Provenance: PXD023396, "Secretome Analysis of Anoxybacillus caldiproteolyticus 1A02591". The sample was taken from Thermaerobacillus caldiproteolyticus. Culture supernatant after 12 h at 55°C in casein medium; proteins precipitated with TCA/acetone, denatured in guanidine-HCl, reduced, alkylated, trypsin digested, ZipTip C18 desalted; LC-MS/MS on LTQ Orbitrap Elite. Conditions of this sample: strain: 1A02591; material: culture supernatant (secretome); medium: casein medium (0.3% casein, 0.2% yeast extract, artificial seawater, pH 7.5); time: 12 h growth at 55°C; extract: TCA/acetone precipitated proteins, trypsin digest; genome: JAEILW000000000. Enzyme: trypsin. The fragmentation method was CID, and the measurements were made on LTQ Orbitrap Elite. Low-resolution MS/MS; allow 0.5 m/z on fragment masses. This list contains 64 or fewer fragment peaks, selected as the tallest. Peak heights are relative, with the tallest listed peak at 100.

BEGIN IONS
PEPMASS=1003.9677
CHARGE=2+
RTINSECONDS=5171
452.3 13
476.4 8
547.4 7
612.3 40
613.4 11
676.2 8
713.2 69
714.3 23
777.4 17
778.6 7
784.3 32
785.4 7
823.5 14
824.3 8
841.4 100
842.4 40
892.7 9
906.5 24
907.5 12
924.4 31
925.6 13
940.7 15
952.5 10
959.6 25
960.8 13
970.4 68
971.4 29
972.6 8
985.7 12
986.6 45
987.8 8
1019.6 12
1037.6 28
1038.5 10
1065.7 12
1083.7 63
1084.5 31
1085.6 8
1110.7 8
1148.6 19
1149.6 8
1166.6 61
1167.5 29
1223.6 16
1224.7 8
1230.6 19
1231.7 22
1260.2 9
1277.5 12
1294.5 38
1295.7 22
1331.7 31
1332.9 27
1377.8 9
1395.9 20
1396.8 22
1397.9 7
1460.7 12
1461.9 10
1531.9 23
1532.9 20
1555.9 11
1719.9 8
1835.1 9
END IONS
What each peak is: y3 +YNR at 452.3, y4 +C[+57.0215] at 612.3, y5 +T at 713.2, y6 +A at 784.3, y7 +G at 841.4, y8 +E at 970.4, y9 +L at 1083.7, y10 +F at 1230.6, y11 +T at 1331.7, y12 +E at 1460.7, b4 at 476.4, b5 +A at 547.4, b6 +E at 676.2, b7 +T at 777.4, b8 +F at 924.4, b9 +L at 1037.6, b10 +E at 1166.6, b11 +G at 1223.6, b12 +A at 1294.5, y8-H2O at 952.5, y16-H2O^2 at 959.6, b8-H2O at 906.5, b9-H2O at 1019.6, b10-H2O at 1148.6, b13-H2O at 1377.8, y4 isotope at 613.4, y5 isotope at 714.3, b7 isotope at 778.6, y6 isotope at 785.4, y7 isotope at 842.4, b8 isotope at 925.6, y8 isotope at 971.4, b9 isotope at 1038.5, y9 isotope at 1084.5, b10 isotope at 1167.5, b11 isotope at 1224.7, y12 isotope at 1461.9
Ranked matches: {"AQYIAETFLEGATC[+57.0215]YNR": "99%"}
Formula: C88H131N23O29S
Precursor error: +0.2 ppm
Matched intensity: 71%
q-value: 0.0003
Organism: Thermaerobacillus caldiproteolyticus
Stretches of unproven order: A1-I4, Y15-R17